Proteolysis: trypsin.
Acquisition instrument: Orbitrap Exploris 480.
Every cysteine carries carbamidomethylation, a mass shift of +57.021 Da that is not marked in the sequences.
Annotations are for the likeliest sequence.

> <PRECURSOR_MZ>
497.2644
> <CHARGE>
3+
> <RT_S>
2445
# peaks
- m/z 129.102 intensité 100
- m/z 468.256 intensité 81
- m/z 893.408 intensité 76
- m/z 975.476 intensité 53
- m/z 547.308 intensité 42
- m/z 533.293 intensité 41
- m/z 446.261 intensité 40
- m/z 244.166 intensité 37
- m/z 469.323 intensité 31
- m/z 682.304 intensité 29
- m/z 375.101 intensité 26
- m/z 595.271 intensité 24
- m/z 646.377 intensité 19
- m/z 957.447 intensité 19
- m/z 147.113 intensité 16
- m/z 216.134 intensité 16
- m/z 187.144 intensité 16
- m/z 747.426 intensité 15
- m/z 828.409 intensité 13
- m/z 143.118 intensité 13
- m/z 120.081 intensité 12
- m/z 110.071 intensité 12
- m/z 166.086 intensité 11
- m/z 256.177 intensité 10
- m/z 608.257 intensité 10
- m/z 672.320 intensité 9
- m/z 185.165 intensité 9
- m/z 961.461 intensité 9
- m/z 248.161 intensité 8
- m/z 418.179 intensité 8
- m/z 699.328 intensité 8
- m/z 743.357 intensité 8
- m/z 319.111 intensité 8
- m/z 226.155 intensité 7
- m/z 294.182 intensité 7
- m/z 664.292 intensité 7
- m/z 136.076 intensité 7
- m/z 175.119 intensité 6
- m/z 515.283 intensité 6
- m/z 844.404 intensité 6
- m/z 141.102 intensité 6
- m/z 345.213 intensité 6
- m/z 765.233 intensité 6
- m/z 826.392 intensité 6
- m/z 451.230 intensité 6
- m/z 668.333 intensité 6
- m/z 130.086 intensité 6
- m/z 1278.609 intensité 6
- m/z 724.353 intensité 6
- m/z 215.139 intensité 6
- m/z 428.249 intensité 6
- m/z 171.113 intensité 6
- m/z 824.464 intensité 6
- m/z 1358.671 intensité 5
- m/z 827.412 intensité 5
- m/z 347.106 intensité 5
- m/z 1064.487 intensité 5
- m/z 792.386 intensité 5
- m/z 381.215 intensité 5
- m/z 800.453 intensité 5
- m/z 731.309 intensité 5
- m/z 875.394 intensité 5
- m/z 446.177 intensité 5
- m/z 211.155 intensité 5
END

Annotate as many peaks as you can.
147.113 y_1 | 248.161 y_2 | 446.261 y_4 | 533.293 y_5 | 646.377 y_6 | 747.426 y_7 | 672.320 b_6 | 743.357 b_7 | 844.404 b_8 | 129.102 y_1-H2O | 130.086 y_1-NH3 | 428.249 y_4-H2O | 515.283 y_5-H2O | 800.453 y_8-H2O | 1358.671 y_13-H2O | 826.392 b_8-H2O

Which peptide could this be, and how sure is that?
#1 LKDGEEATLSPTTK (0.99)

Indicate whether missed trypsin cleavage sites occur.
Missed cleavage count: 1; located after K2.